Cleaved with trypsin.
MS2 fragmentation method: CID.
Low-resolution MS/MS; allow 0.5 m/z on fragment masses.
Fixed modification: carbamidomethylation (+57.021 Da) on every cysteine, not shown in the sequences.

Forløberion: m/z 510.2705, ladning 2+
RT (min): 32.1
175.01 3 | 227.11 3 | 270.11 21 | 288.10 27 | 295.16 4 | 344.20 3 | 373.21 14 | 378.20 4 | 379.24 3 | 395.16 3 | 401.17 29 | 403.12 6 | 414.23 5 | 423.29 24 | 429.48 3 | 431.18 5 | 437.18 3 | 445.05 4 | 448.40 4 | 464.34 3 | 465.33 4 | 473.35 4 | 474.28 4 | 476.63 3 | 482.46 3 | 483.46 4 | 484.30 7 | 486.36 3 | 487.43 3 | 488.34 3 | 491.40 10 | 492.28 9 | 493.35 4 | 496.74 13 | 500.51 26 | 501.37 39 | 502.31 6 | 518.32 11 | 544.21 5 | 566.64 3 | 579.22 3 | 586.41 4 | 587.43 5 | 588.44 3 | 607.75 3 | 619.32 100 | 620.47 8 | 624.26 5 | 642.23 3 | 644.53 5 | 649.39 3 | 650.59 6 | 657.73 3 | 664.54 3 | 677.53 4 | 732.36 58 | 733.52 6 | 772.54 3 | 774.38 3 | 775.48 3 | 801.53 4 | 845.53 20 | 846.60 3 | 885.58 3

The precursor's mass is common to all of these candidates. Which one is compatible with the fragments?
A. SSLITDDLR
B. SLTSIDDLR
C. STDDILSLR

Choice A (SSLITDDLR).

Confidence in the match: firm, 99%
Assignments:
* 270.11 = b3-H2O
* 288.10 = b3 or y2
* 373.21 = a4
* 401.17 = b4
* 423.29 = y7++
* 474.28 = a5
* 484.30 = b5-H2O
* 501.37 = p-H2O++
* 518.32 = y4
* 619.32 = y5
* 620.47 = y5 isotope
* 732.36 = y6
* 733.52 = y6 isotope
* 845.53 = y7
* 846.60 = y7 isotope